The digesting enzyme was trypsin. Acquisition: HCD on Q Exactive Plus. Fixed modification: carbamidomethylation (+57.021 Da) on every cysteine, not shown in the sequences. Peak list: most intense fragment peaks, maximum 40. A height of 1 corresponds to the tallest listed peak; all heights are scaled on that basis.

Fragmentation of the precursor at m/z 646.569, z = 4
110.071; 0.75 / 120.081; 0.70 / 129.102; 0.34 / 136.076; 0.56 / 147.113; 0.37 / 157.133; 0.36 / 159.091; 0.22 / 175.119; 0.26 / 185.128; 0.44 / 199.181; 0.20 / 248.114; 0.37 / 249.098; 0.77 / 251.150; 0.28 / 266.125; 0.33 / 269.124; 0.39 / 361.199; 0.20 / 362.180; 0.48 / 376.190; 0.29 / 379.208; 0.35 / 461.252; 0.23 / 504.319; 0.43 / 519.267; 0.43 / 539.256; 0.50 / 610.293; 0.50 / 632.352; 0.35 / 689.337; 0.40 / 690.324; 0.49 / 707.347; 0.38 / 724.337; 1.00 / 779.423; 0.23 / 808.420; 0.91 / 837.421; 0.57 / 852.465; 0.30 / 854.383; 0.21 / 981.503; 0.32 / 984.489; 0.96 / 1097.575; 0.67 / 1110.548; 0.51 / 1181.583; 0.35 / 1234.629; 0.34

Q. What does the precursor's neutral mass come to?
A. A neutral mass of 2582.247 Da follows from (m/z − 1.00728) × 4.

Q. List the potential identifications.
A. QHIVNDM[+15.9949]NPGNLHLFINAYNSR, 0.99

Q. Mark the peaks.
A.
ion	m/z
y1	175.119
y3	376.190
y4	539.256
y5	610.293
y6	724.337
y7	837.421
y8	984.489
y9	1097.575
y10	1234.629
y14 2+	808.420
b2	266.125
b3	379.208
b6	707.347
b7	854.383
b2-H2O	248.114
b2-NH3	249.098
b3-H2O	361.199
b3-NH3	362.180
b4-NH3	461.252
b6-H2O	689.337
b6-NH3	690.324
internal HI	251.150
internal NPG	269.124
internal PGNLH	519.267
internal PGNLHL	632.352
imm. H	110.071
imm. F	120.081
imm. Y	136.076

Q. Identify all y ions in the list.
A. y1, y3, y4, y5, y6, y7, y8, y9, y10 and y14.

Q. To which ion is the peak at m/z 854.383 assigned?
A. What appears at m/z 854.383 is b7, namely the first 7 residues (QHIVNDM), charge 1+.

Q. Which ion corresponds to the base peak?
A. Peak m/z 724.337 -> y6: the last 6 residues (NAYNSR), charge 1+.